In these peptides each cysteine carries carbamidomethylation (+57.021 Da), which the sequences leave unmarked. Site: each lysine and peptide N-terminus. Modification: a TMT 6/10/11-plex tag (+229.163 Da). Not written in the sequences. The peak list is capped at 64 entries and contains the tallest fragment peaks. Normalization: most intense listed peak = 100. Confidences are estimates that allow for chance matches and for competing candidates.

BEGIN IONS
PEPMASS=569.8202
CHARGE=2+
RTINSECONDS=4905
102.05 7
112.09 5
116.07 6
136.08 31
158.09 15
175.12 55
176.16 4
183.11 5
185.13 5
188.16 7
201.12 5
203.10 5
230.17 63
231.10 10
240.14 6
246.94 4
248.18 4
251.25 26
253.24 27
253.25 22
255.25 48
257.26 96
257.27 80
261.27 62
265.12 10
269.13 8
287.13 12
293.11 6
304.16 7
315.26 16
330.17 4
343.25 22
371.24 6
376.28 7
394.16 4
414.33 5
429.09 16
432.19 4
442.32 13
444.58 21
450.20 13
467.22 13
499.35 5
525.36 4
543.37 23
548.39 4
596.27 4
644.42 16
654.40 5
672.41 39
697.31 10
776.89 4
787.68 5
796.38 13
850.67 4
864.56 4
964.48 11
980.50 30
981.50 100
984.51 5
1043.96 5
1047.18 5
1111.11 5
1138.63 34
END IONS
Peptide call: LVTEYER, probability 99%
Modified residues: only the fixed ones
Molecular formula: C48[13C]4H84N11[15N]O16
Calculated monoisotopic mass: 1137.6233 Da
Precursor mass error: +2.3 ppm
Bonds covered: 6 of 6
Neutral mass: 1137.626 Da
Stretches of unproven order: none
Peak identities: 102.05 immonium E | 112.09 immonium R-NH3 | 136.08 immonium Y | 158.09 y1-NH3 | 175.12 y1 | 230.17 tag ion | 287.13 y2-NH3 | 304.16 y2 | 315.26 a1 | 330.17 internal VTE | 343.25 b1 | 394.16 internal TEY | 414.33 a2 | 442.32 b2 | 450.20 y3-NH3 | 467.22 y3 | 525.36 b3-H2O | 543.37 b3 | 596.27 y4 | 644.42 a4 | 654.40 b4-H2O | 672.41 b4 | 697.31 y5 | 796.38 y6 | 1138.63 precursor

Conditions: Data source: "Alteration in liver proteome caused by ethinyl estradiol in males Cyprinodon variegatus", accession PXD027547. Taxonomy: Cyprinodon variegatus. Enzyme: trypsin. Instrument: LTQ Orbitrap Elite.